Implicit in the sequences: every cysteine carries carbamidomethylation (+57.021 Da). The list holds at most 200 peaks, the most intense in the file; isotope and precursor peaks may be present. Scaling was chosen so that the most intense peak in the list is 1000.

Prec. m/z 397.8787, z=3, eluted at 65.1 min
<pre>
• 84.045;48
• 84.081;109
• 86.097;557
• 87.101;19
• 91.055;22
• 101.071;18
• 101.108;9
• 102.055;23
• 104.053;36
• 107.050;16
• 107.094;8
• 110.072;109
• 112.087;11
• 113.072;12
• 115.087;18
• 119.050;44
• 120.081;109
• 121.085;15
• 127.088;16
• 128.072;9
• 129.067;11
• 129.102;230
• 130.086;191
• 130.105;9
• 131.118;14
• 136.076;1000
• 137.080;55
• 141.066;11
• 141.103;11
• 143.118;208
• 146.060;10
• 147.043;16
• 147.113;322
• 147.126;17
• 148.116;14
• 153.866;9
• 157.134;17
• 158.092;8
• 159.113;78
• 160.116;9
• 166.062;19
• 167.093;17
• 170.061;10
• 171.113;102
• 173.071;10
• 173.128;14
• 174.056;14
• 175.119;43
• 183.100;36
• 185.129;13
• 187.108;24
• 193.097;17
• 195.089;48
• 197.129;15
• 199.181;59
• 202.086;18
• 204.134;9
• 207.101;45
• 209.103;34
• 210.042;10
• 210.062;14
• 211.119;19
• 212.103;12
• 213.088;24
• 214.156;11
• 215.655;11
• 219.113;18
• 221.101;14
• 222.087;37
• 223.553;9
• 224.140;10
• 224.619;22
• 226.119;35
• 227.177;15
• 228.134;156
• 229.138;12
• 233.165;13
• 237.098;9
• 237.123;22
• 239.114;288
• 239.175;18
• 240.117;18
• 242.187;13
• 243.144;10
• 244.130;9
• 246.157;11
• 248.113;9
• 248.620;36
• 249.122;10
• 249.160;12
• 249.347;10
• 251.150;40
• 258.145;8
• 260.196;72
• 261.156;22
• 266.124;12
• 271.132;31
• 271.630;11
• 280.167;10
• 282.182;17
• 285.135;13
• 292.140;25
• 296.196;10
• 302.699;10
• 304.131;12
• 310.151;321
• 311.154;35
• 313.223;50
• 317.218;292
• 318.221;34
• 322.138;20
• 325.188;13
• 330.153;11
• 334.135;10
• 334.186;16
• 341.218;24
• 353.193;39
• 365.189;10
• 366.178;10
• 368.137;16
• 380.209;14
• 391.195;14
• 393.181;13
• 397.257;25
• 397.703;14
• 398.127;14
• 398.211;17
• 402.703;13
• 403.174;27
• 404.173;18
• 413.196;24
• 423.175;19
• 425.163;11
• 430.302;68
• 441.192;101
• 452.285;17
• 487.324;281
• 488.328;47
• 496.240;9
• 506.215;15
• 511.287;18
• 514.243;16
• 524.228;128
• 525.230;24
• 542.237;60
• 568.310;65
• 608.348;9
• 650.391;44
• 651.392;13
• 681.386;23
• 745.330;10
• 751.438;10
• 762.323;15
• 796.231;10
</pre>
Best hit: THAMTYGIGLK
Reliability: secure
Competing matches: none in contention
PTMs: none; Molecular formula: C53H86N14O15S; Theoretical neutral mass: 1190.6118 Da; Precursor mass error: +2.1 ppm; Share of listed intensity explained: 72%; Cleavages seen: 9 of 10; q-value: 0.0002; Protein: Electron transfer flavoprotein-ubiquinone oxidoreductase, mitochondrial (let-721, Q11190); Observed mass: 1190.614 Da; Residues the ladder does not order: T1-H2
Peaks accounted for: 147.11 (y1); 260.20 (y2); 317.22 (y3); 159.11 (y3^2); 430.30 (y4); 215.66 (y4^2); 487.32 (y5); 650.39 (y6); 751.44 (y7); 239.11 (b2); 310.15 (b3); 441.19 (b4); 221.10 (b4^2); 542.24 (b5); 762.32 (b7); 129.10 (y1-H2O); 130.09 (y1-NH3); 242.19 (y2-H2O); 292.14 (b3-H2O); 524.23 (b5-H2O); 211.12 (a2); 413.20 (a4); 514.24 (a5); 143.12 (internal GI-CO); 171.11 (internal GI); 209.10 (internal HA); 228.13 (internal GIG); 304.13 (internal AMT); 322.14 (internal TYG); 341.22 (internal GIGL); 391.20 (internal YGIG); 84.08 (imm. K-NH3); 86.10 (imm. L/I); 101.11 (imm. K); 104.05 (imm. M); 110.07 (imm. H); 136.08 (imm. Y); 87.10 (imm. L/I isotope); 130.11 (y1-H2O isotope); 137.08 (imm. Y isotope); 148.12 (y1 isotope); 229.14 (internal GIG isotope); 240.12 (b2 isotope); 311.15 (b3 isotope); 318.22 (y3 isotope); 488.33 (y5 isotope); 525.23 (b5-H2O isotope); 651.39 (y6 isotope)

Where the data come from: Species listed for the study: Caenorhabditis elegans and Homo sapiens. Protease: trypsin. Spectra were acquired by HCD fragmentation; the instrument was Q Exactive HF.